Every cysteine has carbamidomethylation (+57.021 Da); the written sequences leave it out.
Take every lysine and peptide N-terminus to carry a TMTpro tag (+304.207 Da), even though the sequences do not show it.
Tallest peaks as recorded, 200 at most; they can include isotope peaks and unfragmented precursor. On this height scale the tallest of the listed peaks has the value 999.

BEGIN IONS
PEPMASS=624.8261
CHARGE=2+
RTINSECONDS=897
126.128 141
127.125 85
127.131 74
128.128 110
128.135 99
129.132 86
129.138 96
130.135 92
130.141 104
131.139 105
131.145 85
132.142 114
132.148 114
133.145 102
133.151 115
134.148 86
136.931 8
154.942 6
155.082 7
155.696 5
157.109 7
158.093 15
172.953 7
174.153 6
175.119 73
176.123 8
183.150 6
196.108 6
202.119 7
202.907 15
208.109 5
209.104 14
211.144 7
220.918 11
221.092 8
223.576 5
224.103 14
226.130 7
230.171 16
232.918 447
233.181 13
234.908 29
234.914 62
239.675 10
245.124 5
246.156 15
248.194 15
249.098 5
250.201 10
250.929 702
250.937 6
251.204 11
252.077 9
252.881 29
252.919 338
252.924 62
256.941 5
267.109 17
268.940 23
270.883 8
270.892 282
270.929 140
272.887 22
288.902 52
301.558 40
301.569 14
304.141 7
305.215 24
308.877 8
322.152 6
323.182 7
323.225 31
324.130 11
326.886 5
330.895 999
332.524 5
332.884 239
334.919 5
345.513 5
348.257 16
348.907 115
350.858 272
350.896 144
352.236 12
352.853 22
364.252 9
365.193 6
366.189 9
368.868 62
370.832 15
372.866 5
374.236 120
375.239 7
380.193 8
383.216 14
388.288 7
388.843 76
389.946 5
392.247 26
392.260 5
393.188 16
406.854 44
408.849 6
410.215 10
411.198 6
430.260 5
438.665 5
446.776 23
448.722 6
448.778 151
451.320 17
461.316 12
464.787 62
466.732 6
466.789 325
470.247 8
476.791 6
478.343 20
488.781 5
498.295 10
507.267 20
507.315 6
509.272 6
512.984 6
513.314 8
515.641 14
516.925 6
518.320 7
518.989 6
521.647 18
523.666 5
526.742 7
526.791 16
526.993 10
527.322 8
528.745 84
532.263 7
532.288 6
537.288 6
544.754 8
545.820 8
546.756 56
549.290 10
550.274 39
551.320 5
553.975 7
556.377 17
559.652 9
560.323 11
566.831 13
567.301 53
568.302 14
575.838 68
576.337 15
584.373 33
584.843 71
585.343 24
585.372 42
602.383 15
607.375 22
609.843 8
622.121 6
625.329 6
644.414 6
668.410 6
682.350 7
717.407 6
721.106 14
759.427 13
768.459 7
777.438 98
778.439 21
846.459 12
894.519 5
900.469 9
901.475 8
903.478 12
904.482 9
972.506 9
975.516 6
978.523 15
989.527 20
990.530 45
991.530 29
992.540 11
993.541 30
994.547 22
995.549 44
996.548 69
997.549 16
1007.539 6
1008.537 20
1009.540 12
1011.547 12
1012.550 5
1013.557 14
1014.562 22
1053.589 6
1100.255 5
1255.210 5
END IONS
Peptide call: S(ph)PLPSHAR (0.90)
Modifications: phosphorylation on S1
Molecular formula: C45[13C]7H87N14[15N]2O17P
Calculated mass: 1247.6348 Da
Precursor error: +2.3 ppm
Bonds covered: 6 of 7
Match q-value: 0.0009
Protein: Isoform 4 of Myelin basic protein (Mbp, P04370-4)
Location: 66-73
Protein's organism: Mus musculus
Observed mass: 1247.638 Da
Stretches of unproven order: P2-L3
Marked peaks: 175.12 y1, 246.16 y2, 383.22 y3, 470.25 y4, 567.30 y5, 777.44 y7, 682.35 b3, 157.11 y1-H2O, 158.09 y1-NH3, 366.19 y3-NH3, 549.29 y5-H2O, 550.27 y5-NH3, 759.43 y7-H2O, 584.37 b3-H3PO4, 768.46 b5-H3PO4, 488.78 b7-H3PO4(2+), 575.84 precursor-H3PO4(2+), 305.22 intact tag, 126.13 reporter ion, 127.13 reporter ion, 127.13 reporter ion, 128.13 reporter ion, 128.14 reporter ion, 129.13 reporter ion, 129.14 reporter ion, 130.14 reporter ion, 130.14 reporter ion, 131.14 reporter ion, 131.15 reporter ion, 132.14 reporter ion, 132.15 reporter ion, 133.15 reporter ion, 133.15 reporter ion, 134.15 reporter ion, 176.12 y1 M+1, 568.30 y5 M+1, 576.34 precursor-H3PO4(2+) M+1, 778.44 y7 M+1

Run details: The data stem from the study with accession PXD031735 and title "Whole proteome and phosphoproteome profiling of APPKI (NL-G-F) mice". Material from Mus musculus was analysed. The digesting enzyme was trypsin. The mass spectrometer used was Q Exactive HF, with HCD as the fragmentation method.